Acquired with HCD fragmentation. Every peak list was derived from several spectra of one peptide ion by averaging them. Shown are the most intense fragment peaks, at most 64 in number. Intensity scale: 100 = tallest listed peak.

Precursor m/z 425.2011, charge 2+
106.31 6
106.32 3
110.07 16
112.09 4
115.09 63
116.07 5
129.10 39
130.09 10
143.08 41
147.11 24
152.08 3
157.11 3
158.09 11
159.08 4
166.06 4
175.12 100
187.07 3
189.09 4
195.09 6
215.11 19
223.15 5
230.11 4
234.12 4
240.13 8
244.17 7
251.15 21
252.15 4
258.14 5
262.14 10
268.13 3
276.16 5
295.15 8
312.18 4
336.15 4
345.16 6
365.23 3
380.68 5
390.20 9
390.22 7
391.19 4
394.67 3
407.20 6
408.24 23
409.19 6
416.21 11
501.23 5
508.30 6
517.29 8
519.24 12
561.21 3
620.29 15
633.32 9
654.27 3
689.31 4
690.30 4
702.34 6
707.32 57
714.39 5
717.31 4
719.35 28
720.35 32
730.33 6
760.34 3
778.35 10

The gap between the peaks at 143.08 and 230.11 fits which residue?
The peaks are 87.03 apart, matching serine (S) with residue mass 87.03.

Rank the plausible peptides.
  AASTENEK	99%

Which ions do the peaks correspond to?
115.09 [a2+], 129.10 [y1-H2O+], 130.09 [y1-NH3+], 143.08 [b2+], 147.11 [y1+], 230.11 [b3+], 258.14 [y2-H2O+], 276.16 [y2+], 345.16 [y6-H2O++], 380.68 [y7-H2O++], 390.20 [y3+], 501.23 [y4-H2O+], 519.24 [y4+], 620.29 [y5+], 689.31 [y6-H2O+], 707.32 [y6+], 760.34 [y7-H2O+], 778.35 [y7+]

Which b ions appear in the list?
b2 and b3.

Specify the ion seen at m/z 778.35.
m/z 778.35 is y7+: the last 7 residues (ASTENEK), charge 1+.

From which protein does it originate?
Respiratory nitrate reductase 1 beta chain (narH, P11349), residues 283 to 290.